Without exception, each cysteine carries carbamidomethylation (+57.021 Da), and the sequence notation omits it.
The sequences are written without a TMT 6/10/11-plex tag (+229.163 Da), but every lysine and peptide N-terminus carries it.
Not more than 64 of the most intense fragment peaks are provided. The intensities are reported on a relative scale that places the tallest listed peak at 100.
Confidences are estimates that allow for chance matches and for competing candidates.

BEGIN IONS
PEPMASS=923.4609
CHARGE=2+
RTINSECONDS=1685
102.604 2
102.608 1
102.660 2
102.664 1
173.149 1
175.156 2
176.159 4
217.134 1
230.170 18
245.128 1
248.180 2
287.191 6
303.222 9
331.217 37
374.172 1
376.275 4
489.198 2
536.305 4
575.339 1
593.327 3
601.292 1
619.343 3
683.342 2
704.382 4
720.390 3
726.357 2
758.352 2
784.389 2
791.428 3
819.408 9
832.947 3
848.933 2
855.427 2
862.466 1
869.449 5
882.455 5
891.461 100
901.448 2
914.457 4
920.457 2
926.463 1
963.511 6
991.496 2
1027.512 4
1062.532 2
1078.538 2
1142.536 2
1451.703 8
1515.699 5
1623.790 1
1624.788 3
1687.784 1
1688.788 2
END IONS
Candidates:
- TPFEDTAATM(ox)CK | very strong
PTMs: oxidation on M10
Chemical formula: C73[13C]8H130N16[15N]2O26S2
Monoisotopic mass: 1844.9054 Da
Backbone bonds with an ion: 10 of 11
Organism: Oceanidesulfovibrio marinus
Precursor neutral mass: 1844.907 Da
Explained peaks: 230.170: whole tag; 303.222: a1; 331.217: b1; 374.172: internal-PFE; 376.275: y1; 489.198: internal-PFED; 536.305: y2; 575.339: b3; 619.343: y3-CH4SO; 683.342: y3; 704.382: b4; 720.390: y4-CH4SO; 726.357: y11-CH4SO²⁺; 758.352: y11²⁺; 784.389: y4; 791.428: y5-CH4SO; 819.408: b5; 855.427: y5; 862.466: y6-CH4SO; 891.461: precursor-CH4SO²⁺; 914.457: precursor-H2O²⁺; 920.457: b6; 926.463: y6; 963.511: y7-CH4SO; 991.496: b7; 1027.512: y7; 1062.532: b8; 1078.538: y8-CH4SO; 1142.536: y8; 1451.703: y11-CH4SO; 1515.699: y11

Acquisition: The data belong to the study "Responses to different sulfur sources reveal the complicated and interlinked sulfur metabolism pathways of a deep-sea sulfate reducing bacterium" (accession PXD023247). Taxonomy: Oceanidesulfovibrio marinus. Conditions of this sample: run type: fraction series; strain: CS1; material: cells. Enzyme used for proteolysis: trypsin. Tandem mass spectra were obtained on Q Exactive Plus by means of HCD fragmentation.